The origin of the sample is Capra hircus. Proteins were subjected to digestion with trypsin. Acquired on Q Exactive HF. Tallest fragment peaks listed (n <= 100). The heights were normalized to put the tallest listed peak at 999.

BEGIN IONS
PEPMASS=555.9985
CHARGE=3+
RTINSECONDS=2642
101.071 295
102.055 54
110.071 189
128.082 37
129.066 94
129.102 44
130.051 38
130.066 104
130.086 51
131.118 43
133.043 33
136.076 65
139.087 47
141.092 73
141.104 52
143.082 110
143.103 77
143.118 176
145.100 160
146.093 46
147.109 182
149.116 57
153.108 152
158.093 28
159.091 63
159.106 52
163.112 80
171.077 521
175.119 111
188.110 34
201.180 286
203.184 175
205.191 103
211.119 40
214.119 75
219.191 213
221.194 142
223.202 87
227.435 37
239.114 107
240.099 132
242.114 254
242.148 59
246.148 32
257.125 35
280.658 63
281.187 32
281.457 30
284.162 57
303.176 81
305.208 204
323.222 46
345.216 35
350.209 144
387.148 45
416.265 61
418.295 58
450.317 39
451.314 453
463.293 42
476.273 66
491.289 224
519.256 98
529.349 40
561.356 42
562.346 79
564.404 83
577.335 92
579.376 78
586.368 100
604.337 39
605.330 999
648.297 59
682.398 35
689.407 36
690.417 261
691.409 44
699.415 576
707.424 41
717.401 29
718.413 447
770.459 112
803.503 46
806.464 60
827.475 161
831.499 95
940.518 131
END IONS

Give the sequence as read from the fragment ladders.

The neutral mass calculated from the precursor m/z 555.9985 and charge 3+ is 1664.974 Da.

y series, read from the C-terminus, starting from water plus a proton (19.018):
y1 451.314: +432.296 = K(+304.21)
y2 579.376: +128.062 = Q
y3 707.424: +128.048 = Q
Last y ion to MH+: 958.56 = a gap, not read here

In the b series, reading runs from the N-terminus and begins at a proton (1.007):
b1 491.289: +490.282 = W with the terminal +304.21
b2 605.330: +114.041 = N
b3 718.413: +113.083 = L/I
b4 831.499: +113.086 = L/I

Across the two ladders, b 831.499 to the complement of y 707.424: 128.07 = Q

This spectrum was matched to (itraq8)-WNLLQQQK(itraq8), which has a computed mass of 1664.982 Da. The steps do not tell L from I, so the letters chosen there are not shown by the ladders.

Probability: 0.99
Marked peaks: {"immonium Q": 101.071, "immonium W": 159.091, "cleaved tag": 305.208, "y1": 451.314, "a1": 463.293, "b1": 491.289, "y2-NH3": 562.346, "a2": 577.335, "y2": 579.376, "b2": 605.330, "a3": 690.417, "y3": 707.424, "b3": 718.413, "a4": 803.503, "b4": 831.499}